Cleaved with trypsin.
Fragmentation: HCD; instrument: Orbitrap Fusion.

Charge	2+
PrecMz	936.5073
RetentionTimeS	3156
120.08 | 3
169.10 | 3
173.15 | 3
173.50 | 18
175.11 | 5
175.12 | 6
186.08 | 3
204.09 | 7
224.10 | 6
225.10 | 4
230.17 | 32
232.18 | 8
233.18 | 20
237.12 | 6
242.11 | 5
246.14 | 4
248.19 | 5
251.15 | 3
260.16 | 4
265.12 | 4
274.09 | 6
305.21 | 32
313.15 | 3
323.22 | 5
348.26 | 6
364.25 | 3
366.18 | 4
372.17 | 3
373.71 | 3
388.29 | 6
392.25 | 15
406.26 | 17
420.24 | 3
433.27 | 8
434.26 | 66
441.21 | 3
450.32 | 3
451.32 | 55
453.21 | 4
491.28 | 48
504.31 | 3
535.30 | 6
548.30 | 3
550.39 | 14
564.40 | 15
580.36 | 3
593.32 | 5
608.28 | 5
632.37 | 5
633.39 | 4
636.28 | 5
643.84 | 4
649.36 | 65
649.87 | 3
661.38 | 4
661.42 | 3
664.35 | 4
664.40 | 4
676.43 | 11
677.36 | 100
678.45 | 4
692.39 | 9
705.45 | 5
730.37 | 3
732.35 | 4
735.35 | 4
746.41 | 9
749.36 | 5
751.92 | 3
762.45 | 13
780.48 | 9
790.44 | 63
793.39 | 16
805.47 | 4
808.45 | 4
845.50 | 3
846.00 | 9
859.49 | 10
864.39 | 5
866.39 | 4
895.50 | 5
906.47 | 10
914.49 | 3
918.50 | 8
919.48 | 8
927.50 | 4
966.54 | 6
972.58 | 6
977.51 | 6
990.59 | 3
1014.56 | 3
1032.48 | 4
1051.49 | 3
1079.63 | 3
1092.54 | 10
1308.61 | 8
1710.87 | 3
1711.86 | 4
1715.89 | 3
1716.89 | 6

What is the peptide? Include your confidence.
[TMTpro]-TEEEIADTDLK[TMTpro] (prob. 0.99)

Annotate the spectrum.
ion	m/z
y1	451.32
whole tag	305.21
b1	406.26
b4	793.39
y2	564.40
b5	906.47
b7	1092.54
y4	780.48
b9	1308.61
b2	535.30
y6	966.54
b6	977.51
y5	895.50
parent-H2O++	927.50
b3	664.35
y7	1079.63
y3-H2O	661.42

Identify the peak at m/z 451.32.
The signal at m/z 451.32 is annotated y1: the last residue (K), charge 1+.